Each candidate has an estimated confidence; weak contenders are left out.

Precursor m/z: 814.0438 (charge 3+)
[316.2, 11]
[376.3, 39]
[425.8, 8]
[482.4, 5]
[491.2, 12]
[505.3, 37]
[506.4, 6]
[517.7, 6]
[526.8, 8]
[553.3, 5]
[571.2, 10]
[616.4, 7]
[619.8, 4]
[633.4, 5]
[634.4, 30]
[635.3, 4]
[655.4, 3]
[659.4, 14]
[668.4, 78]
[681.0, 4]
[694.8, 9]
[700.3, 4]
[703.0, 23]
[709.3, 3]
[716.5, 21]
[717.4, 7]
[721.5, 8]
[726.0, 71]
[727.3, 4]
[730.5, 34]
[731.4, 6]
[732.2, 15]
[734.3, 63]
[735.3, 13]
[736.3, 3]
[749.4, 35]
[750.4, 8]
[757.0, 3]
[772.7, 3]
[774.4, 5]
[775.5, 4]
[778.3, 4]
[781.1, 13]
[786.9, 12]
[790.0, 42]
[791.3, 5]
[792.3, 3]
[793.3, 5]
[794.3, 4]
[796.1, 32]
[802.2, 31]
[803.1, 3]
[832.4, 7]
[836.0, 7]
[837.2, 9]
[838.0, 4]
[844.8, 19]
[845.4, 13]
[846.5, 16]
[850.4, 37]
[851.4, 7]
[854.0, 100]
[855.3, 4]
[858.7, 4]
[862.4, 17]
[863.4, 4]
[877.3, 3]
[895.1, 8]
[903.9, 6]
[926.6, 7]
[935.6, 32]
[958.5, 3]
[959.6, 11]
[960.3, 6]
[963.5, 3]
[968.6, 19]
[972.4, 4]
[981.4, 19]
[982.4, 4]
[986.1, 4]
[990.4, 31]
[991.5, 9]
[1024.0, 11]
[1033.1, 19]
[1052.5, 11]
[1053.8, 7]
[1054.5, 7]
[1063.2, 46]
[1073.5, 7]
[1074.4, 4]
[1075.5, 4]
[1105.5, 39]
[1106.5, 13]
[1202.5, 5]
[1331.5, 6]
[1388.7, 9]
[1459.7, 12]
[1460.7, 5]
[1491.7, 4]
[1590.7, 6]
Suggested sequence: VESPGTYQQDPWAMTDEEK[TMT6plex]
How sure: 99%
PTMs: a TMT 6/10/11-plex tag on K19 | Elemental formula: C103[13C]4H159N24[15N]O38S | Calculated mass: 2439.1103 Da | Mass error: -0.3 ppm | Intensity explained: 77% | Cleavages seen: 15 of 18 | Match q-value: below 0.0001 | From protein: AH receptor-interacting protein (AIP, O00170) | Location: 157-175 | Observed mass: 2439.110 Da | Order not fixed by the main ion series: V1-S3, P4-G5
Peak annotations: 854.0 [y12 2+]; 668.4 [y9 2+]; 726.0 [y10 2+]; 734.3 [b7]; 1063.2 [y16 2+]; 790.0 [y11 2+]; 1105.5 [b10]; 376.3 [y1]; 850.4 [y5]; 505.3 [y2]; 749.4 [y4]; 730.5 [b13 2+]; 796.1 [b14 2+]; 935.6 [y13 2+]; 990.4 [b9]; 634.4 [y3]; 981.4 [y6]; 968.6 [b17 2+]; 1033.1 [b18 2+]; 862.4 [b8]; 846.5 [b15 2+]; 659.4 [y9-H2O 2+]; 735.3 [b7 iso1]; 781.1 [y11-H2O 2+]; 1459.7 [b13]; 786.9 [b14-H2O 2+]; 491.2 [y6 2+]; 1024.0 [b18-H2O 2+]; 1052.5 [y7]; 959.6 [b17-H2O 2+]; 316.2 [b3]; 571.2 [b6]; 1388.7 [b12]; 694.8 [b12 2+]; 991.5 [b9 iso1]; 526.8 [y7 2+]; 750.4 [y4 iso1]; 721.5 [b13-H2O 2+]; 425.8 [y5 2+]; 851.4 [y5 iso1]; 616.4 [y3-H2O]; 832.4 [y5-H2O]; 506.4 [y2 iso1]; 903.9 [b16 2+]; 1590.7 [b14]; 1460.7 [b13 iso1]; 1202.5 [b11]; 635.3 [y3 iso1]; 982.4 [y6 iso1]; 986.1 [y14 2+]; 972.4 [b9-H2O]; 863.4 [b8 iso1]; 619.8 [y8 2+]; 963.5 [y6-H2O]

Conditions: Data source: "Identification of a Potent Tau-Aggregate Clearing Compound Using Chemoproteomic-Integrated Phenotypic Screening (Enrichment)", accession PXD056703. The analysed material came from Homo sapiens. The sample: strain: SH-SY5Y; material: cell lysate; extract: streptavidin enrichment of probe-labelled proteins. The sample was digested using trypsin. Which instrument and fragmentation? Orbitrap Fusion Lumos and CID. Fragment masses are of low resolution, good to about 0.5 m/z.